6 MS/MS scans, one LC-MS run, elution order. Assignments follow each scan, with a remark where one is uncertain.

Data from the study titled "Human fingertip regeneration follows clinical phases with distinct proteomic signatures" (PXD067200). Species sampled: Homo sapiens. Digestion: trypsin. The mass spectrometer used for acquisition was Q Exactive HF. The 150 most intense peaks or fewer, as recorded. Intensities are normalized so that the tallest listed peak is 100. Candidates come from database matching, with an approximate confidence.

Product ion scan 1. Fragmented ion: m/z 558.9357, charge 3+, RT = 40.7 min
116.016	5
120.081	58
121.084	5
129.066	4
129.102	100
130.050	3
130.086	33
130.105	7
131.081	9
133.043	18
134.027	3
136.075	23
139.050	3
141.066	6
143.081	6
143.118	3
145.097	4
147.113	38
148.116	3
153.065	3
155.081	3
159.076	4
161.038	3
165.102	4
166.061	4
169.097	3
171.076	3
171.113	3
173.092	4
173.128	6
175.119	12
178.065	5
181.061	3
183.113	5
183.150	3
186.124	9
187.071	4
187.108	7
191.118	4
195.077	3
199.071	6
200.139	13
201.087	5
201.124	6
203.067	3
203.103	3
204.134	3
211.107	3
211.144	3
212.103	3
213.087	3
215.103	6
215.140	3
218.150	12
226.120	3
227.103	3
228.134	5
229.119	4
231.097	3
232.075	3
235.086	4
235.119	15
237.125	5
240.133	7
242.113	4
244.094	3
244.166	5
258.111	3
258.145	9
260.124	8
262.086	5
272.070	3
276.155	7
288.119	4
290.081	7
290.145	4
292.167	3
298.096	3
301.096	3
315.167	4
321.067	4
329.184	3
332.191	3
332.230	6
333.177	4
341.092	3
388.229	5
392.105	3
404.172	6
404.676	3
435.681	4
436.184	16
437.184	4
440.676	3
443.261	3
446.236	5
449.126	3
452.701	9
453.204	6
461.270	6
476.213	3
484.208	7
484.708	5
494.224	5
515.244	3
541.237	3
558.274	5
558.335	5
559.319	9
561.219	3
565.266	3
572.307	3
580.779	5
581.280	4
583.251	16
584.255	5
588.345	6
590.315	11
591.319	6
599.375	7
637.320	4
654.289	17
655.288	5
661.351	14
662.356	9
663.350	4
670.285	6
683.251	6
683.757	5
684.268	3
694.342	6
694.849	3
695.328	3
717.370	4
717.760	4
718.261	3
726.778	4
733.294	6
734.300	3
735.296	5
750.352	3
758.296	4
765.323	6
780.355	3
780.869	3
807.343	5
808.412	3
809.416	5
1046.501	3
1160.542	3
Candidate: (cam)-TENLNDDEKLNNAK (high)
PTMs: carbamidomethylation on the N-terminus; Precursor mass error: -0.2 ppm
Annotated peaks:
y1-H2O 129.102
y1-NH3 130.086
y1-H2O M+1 130.105
a1 131.081
y1 147.113
y1 M+1 148.116
b1 159.076
y2-H2O 200.139
y2-NH3 201.124
y2 218.150
a2 260.124
b2 288.119
y3-NH3 315.167
y3 332.191
y4 446.236
b4 515.244
y10^2+ 580.779
y10^2+ M+1 581.280
y11^2+ 637.320
y12^2+ 694.342
y12^2+ M+1 694.849
y13-NH3^2+ 750.352
y9 1046.501
y10 1160.542

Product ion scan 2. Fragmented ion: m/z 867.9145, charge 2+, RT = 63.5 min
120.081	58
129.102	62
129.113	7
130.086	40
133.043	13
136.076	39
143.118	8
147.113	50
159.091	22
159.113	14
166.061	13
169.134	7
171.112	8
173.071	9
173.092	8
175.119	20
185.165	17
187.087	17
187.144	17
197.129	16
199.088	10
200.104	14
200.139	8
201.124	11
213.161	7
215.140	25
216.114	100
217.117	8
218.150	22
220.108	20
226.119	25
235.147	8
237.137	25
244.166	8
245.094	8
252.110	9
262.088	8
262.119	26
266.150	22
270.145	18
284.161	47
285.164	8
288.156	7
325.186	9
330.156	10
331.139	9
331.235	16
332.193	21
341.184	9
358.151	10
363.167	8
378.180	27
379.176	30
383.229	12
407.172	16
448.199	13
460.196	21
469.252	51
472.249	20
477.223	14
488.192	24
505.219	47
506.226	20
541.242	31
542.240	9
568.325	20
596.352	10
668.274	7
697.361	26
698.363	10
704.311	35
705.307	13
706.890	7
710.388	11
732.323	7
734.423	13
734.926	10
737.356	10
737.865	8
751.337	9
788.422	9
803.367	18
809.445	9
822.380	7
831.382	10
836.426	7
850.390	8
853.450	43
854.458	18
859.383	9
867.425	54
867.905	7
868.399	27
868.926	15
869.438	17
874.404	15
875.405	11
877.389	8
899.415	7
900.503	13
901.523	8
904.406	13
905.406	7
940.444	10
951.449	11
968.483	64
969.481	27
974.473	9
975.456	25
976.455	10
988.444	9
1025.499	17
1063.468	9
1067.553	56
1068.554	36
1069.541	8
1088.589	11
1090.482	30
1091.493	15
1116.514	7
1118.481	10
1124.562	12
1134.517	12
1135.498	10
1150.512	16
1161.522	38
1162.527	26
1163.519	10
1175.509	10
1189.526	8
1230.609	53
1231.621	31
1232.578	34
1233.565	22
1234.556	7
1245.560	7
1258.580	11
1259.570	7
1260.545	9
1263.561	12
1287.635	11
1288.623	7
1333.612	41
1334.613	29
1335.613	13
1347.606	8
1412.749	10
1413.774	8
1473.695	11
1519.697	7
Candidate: no reliable match

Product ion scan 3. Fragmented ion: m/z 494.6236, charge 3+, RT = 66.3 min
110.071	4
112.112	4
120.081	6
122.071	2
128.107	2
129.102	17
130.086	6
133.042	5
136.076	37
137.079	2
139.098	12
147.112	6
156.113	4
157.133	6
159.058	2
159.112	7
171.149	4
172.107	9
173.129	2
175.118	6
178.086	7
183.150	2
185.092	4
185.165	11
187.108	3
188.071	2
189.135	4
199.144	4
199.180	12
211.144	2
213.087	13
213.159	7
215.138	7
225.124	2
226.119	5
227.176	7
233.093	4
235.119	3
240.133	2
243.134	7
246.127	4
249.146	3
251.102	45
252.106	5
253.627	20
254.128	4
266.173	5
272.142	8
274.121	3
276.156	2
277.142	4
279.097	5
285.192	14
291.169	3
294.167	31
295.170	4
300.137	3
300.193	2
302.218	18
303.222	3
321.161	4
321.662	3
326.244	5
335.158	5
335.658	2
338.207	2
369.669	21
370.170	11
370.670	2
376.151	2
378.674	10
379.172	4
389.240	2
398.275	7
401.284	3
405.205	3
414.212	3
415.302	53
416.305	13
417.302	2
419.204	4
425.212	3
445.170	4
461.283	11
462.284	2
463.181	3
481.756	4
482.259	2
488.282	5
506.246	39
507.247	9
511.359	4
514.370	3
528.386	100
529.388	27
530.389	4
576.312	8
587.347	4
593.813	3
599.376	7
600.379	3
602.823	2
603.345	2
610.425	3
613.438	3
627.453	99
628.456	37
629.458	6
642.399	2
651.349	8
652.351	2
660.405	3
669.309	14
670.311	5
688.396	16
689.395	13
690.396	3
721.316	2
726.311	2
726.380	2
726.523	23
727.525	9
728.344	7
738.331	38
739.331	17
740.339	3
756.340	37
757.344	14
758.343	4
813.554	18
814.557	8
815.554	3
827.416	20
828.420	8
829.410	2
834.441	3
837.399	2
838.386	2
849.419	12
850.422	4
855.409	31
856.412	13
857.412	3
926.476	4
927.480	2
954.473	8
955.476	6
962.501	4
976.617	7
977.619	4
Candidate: RHPDYSVVLLLR(me) (high)
PTMs: methylation on R12; Precursor mass error: -1.7 ppm
Annotated peaks:
imm H 110.071
imm Y 136.076
imm Y M+1 137.079
internal VV-CO 171.149
y1-NH3 172.107
internal PD-CO 185.092
internal VL-CO 185.165
b3-H2O^2+ 187.108
y1 189.135
internal VV 199.144
internal LL-CO 199.180
internal PD 213.087
internal VL 213.159
internal LL 227.176
internal YS-H2O 233.093
internal HP 235.119
internal YS 251.102
internal YS M+1 252.106
b4^2+ 253.627
b4^2+ M+1 254.128
a2 266.173
b2-H2O 276.156
b2-NH3 277.142
internal DY 279.097
y2-NH3 285.192
b2 294.167
b2 M+1 295.170
y2 302.218
y2 M+1 303.222
internal VLL 326.244
b5^2+ 335.158
b5^2+ M+1 335.658
b6-H2O^2+ 369.669
b6-H2O^2+ M+1 370.170
b6-H2O^2+ M+2 370.670
internal PDY 376.151
b6^2+ 378.674
b6^2+ M+1 379.172
y3-NH3 398.275
y3 415.302
y3 M+1 416.305
b7-H2O^2+ 419.204
internal PDYS 463.181
b4 506.246
b4 M+1 507.247
y4-NH3 511.359
y4 528.386
y4 M+1 529.388
y4 M+2 530.389
y5-NH3 610.425
y5 627.453
y5 M+1 628.456
y5 M+2 629.458
b5 669.309
b5 M+1 670.311
y6 726.523
y6 M+1 727.525
a6 728.344
b6-H2O 738.331
b6-H2O M+1 739.331
b6-H2O M+2 740.339
b6 756.340
b6 M+1 757.344
b6 M+2 758.343
y7 813.554
y7 M+1 814.557
y7 M+2 815.554
a7 827.416
a7 M+1 828.420
b7-H2O 837.399
b7-NH3 838.386
b7 855.409
b7 M+1 856.412
b7 M+2 857.412
a8 926.476
a8 M+1 927.480
b8 954.473
b8 M+1 955.476
y8 976.617
y8 M+1 977.619

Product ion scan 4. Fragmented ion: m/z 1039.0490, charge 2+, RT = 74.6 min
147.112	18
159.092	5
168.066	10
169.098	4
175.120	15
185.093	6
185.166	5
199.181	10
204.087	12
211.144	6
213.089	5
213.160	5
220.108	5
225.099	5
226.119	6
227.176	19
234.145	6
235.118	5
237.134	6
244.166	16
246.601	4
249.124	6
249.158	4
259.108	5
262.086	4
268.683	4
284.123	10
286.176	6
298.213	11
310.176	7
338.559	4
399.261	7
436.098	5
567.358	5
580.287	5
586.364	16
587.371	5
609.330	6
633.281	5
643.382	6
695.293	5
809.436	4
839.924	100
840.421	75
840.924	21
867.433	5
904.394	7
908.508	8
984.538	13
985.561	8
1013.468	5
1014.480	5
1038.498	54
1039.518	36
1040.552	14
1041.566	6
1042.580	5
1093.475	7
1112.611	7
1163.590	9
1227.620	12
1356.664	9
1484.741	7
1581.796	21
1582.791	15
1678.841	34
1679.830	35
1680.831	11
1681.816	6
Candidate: ILATPPQED(cam)APSVDIANIR (very low); ILATPPQEDAPSVD(cam)IANIR (very low)
The fragments leave the site open.
Annotated peaks for the leading candidate:
internal AP 169.098
y1 175.120
internal PS 185.093
a2 199.181
internal PQ 226.119
b2 227.176
internal LAT 286.176
b3 298.213
b4 399.261
y5 586.364
y5 M+1 587.371
y15^2+ 839.924
y15^2+ M+1 840.421
y15^2+ M+2 840.924
y9 984.538
y11 1227.620
y12 1356.664
y13 1484.741
y14 1581.796
y14 M+1 1582.791
y15 1678.841

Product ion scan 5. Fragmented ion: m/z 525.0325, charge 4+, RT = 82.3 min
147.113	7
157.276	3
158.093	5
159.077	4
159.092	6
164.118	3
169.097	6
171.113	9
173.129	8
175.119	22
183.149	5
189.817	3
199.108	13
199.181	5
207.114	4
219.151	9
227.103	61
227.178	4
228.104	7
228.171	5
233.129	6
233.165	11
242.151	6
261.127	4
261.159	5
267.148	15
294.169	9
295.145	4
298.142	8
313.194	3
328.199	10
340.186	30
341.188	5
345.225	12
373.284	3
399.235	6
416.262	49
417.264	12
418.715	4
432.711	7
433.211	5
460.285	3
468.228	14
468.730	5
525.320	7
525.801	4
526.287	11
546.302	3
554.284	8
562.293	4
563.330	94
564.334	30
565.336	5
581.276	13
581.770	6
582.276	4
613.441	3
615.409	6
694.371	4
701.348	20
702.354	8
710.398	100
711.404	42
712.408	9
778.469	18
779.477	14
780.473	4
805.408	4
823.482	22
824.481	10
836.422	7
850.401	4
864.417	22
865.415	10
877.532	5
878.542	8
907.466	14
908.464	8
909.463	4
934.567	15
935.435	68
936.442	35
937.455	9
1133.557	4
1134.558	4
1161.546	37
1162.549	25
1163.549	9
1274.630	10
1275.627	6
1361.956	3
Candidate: RHPYFYAPELLFFAK(ac)R (high)
PTMs: acetylation on K15; Precursor mass error: +0.6 ppm
Annotated peaks:
y1-NH3 158.093
internal AP 169.097
y1 175.119
internal PE-CO 199.108
internal PE 227.103
internal PE M+1 228.104
internal LF-CO 233.165
internal AK(ac) 242.151
internal LF 261.159
internal FF-CO 267.148
b2 294.169
internal FF 295.145
internal APE 298.142
y2-NH3 328.199
internal PEL 340.186
internal PEL M+1 341.188
y2 345.225
y3-NH3 399.235
y3 416.262
y3 M+1 417.264
b6^2+ 432.711
b6^2+ M+1 433.211
b7^2+ 468.228
b7^2+ M+1 468.730
a4 526.287
y4-NH3 546.302
b4 554.284
y4 563.330
y4 M+1 564.334
y4 M+2 565.336
b9^2+ 581.276
b5 701.348
b5 M+1 702.354
y5 710.398
y5 M+1 711.404
y5 M+2 712.408
y6 823.482
y6 M+1 824.481
a6 836.422
b6 864.417
b6 M+1 865.415
a9 1133.557
a9 M+1 1134.558
b9 1161.546
b9 M+1 1162.549
b9 M+2 1163.549
b10 1274.630
b10 M+1 1275.627

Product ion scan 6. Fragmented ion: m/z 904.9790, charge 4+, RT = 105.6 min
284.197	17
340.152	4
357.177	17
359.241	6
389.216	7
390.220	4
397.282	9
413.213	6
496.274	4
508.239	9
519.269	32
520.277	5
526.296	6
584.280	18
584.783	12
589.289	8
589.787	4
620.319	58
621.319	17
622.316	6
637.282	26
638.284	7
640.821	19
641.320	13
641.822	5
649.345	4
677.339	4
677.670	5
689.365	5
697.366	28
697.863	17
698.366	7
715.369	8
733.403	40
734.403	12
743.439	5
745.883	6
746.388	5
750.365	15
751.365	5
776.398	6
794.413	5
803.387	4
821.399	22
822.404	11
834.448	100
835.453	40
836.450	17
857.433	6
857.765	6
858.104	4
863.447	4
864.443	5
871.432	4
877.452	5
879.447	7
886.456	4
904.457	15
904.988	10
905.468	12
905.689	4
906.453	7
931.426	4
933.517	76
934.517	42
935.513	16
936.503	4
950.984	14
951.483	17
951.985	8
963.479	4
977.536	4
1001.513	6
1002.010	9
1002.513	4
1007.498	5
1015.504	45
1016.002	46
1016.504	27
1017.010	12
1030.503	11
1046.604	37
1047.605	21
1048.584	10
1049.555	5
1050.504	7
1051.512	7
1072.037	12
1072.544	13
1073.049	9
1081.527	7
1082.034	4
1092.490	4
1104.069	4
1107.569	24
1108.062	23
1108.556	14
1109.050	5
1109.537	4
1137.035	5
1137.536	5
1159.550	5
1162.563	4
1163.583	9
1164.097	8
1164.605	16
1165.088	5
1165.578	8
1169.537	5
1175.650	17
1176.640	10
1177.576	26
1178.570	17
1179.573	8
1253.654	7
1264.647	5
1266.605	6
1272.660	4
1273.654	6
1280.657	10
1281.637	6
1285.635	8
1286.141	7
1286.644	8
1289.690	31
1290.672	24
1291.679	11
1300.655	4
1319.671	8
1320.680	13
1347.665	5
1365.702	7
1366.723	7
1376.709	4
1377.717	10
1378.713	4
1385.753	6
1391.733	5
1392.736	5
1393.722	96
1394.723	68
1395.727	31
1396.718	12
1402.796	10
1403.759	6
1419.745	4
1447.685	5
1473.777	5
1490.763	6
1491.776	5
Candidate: unassigned